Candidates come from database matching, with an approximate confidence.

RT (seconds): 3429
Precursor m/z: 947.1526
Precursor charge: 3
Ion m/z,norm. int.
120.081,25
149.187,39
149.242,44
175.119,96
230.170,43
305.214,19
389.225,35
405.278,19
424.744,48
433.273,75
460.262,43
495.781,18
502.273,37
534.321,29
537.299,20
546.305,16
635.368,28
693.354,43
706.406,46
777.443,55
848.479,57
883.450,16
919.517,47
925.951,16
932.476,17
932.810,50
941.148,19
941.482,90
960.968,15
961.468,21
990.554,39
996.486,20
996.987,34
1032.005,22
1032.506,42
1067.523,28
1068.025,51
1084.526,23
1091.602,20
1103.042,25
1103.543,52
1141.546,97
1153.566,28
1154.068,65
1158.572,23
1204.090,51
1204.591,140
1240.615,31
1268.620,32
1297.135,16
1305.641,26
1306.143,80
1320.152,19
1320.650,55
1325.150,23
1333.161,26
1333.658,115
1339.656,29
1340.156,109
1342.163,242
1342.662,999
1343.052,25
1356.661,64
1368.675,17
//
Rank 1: [TMTpro]-QTTAAAAATFSEQVGGGSGGAGRGGAAAR
Match confidence: 90%
Not ruled out: none
Modifications: a TMTpro tag on the N-terminus | Calculated monoisotopic mass: 2838.4293 Da | Precursor mass error: +2.3 ppm | Cleavages seen: 13 of 28 | Protein: Synapsin-1 (Syn1, O88935) | Position in protein: 86-114 | Neutral mass: 2838.436 Da
Identified fragments: immonium F (120.08), y1 (175.12), whole tag (305.21), a1 (405.28), b1 (433.27), y6 (502.27), b2 (534.32), b3 (635.37), y17^2+ (693.35), b4 (706.41), b5 (777.44), b6 (848.48), y11-17 (883.45), b7 (919.52), precursor-18^3+ (941.15), precursor-17^3+ (941.48), y22^2+ (960.97), y22^2+ isotope (961.47), b8 (990.55), y23^2+ (996.49), y23^2+ isotope (996.99), y24^2+ (1032.01), y24^2+ isotope (1032.51), y25^2+ (1067.52), y25^2+ isotope (1068.03), y14-17 (1084.53), b9 (1091.60), y26^2+ (1103.04), y26^2+ isotope (1103.54), y15-17 (1141.55), y27^2+ (1153.57), y27^2+ isotope (1154.07), y15 (1158.57), y28^2+ (1204.09), y28^2+ isotope (1204.59), y16-17 (1240.62), b28^2+ (1333.16), y17-17 (1368.68)

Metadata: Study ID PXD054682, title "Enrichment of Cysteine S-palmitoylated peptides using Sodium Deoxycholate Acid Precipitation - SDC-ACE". The study covers Acyrthosiphon pisum and Mus musculus. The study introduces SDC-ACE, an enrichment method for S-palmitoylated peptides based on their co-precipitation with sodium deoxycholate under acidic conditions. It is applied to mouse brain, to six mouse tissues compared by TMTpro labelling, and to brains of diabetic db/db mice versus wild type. Sample details: material: tissue membrane protein fraction (pooled TMT mix of six tissues); tmt channels: kidney, heart, brain, liver, brown adipose tissue, white adipose tissue (2 replicates each), tissue mixture; extract: SDC-ACE enriched de-palmitoylated peptides; method: TMTpro labelling, high pH RP fractionation, Orbitrap Exploris 480, HCD; fraction: high pH fraction 04. Cleaved with trypsin. Which fragmentation method? HCD.